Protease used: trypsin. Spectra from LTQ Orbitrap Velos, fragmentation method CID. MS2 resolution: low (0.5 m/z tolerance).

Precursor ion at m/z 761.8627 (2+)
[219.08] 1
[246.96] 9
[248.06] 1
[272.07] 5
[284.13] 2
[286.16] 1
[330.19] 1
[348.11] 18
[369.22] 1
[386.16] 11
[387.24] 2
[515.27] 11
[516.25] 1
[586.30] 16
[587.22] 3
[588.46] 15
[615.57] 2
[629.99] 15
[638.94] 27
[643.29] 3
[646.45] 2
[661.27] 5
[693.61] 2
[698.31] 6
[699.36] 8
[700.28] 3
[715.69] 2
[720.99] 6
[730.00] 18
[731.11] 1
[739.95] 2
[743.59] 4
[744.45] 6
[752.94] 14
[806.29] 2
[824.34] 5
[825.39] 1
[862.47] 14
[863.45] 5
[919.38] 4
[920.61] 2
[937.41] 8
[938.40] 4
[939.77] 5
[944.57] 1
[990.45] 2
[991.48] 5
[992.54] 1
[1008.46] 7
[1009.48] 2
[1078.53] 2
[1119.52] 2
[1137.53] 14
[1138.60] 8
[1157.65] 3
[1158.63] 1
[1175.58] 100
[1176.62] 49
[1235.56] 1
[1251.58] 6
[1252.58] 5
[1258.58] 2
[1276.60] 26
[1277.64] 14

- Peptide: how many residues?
  It has 13 residues.

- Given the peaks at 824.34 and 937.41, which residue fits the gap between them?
  The gap equals 113.07 and corresponds to leucine or isoleucine (L/I), which has a residue mass of 113.08.

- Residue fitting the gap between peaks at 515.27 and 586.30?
  With a residue mass of 71.04, alanine (A) matches the gap of 71.03.

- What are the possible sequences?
  M(+15.99)VTPSEYLAENPR
Confidence in the match: very high, 99%

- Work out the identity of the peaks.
  219.08,a2
246.96,b2
272.07,y2
348.11,b3
386.16,y3
387.24,y3 iso1
515.27,y4
516.25,y4 iso1
586.30,y5
587.22,y5 iso1
588.46,y10++
629.99,y11-H2O++
638.94,y11++
643.29,b6-H2O
661.27,b6
699.36,y6
700.28,y6 iso1
752.94,p-H2O++
806.29,b7-H2O
824.34,b7
825.39,b7 iso1
862.47,y7
863.45,y7 iso1
919.38,b8-H2O
937.41,b8
938.40,b8 iso1
990.45,b9-H2O
991.48,y8
992.54,y8 iso1
1008.46,b9
1009.48,b9 iso1
1078.53,y9
1119.52,b10-H2O
1137.53,b10
1138.60,b10 iso1
1157.65,y10-H2O
1175.58,y10
1176.62,y10 iso1
1251.58,b11
1252.58,b11 iso1
1276.60,y11
1277.64,y11 iso1